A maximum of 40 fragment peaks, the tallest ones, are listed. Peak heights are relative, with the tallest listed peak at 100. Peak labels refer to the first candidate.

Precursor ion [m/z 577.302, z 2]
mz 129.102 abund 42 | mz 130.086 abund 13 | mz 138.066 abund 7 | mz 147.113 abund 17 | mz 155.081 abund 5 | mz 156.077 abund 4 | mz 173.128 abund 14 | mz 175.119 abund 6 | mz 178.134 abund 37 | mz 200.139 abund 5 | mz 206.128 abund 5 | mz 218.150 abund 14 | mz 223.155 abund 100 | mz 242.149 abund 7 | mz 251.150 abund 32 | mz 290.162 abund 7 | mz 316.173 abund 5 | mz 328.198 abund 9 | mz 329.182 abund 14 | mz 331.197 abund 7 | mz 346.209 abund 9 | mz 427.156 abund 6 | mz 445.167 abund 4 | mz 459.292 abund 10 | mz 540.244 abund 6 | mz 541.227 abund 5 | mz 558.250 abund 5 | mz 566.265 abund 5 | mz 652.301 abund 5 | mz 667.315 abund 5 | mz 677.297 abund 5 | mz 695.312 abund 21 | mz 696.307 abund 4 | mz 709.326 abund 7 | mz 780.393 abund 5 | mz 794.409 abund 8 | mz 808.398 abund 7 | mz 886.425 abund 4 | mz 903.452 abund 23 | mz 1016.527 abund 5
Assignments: 147.113 [y1 +K]; 218.150 [y2 +A]; 346.209 [y3 +Q]; 459.292 [y4 +L]; 903.452 [y9]; 1016.527 [y10 +I]; 251.150 [b2 +HI]; 566.265 [b6]; 695.312 [b7 +E]; 808.398 [b8 +L]; 129.102 [y1-H2O]; 130.086 [y1-NH3]; 200.139 [y2-H2O]; 328.198 [y3-H2O]; 329.182 [y3-NH3]; 886.425 [y9-NH3]; 290.162 [b3-H2O]; 677.297 [b7-H2O]; 223.155 [a2]; 667.315 [a7]; 242.149 [int(LQ)]
Candidate sequences: {"HIGGNSELQAK": "very strong, 99%"}
Molecular formula: C48H80N16O17; Theoretical neutral mass: 1152.5887 Da; Intensity explained: 71%; Order taken from the database: G3-S6

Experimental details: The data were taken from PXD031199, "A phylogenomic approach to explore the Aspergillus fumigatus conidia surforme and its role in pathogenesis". Experimental condition: material: conidial surface peptides (trypsin shaving); medium: potato dextrose agar. Proteins were subjected to digestion with trypsin. Note that the instrument was Q Exactive HF.